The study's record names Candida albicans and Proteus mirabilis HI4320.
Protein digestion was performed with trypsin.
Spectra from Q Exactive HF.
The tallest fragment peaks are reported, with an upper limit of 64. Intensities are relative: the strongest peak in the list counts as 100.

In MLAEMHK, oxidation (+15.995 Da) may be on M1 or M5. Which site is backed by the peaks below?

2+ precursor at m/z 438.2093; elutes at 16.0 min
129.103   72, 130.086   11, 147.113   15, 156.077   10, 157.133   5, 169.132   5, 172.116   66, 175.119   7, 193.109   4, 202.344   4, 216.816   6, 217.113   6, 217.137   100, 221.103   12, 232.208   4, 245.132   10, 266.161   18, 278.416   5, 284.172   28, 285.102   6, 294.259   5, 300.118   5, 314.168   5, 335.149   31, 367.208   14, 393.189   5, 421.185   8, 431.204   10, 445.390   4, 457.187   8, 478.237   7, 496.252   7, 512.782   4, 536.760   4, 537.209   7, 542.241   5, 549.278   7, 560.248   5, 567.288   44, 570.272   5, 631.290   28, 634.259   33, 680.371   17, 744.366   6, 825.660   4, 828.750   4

M5 bears the modification, and the peptide is MLAEM(+15.99)HK. Agreement with b(2) at 245.132, y(3) at 431.204 and y(5) at 631.290 is found for M5 but not for M1.

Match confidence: 0.99
Explained peaks: 147.113 y(1) | 284.172 y(2) | 431.204 y(3) | 560.248 y(4) | 631.290 y(5) | 744.366 y(6) | 245.132 b(2) | 129.103 y(1)-H2O | 130.086 y(1)-NH3 | 266.161 y(2)-H2O | 367.208 y(3)-CH4SO | 496.252 y(4)-CH4SO | 542.241 y(4)-H2O | 567.288 y(5)-CH4SO | 680.371 y(6)-CH4SO | 217.137 a(2)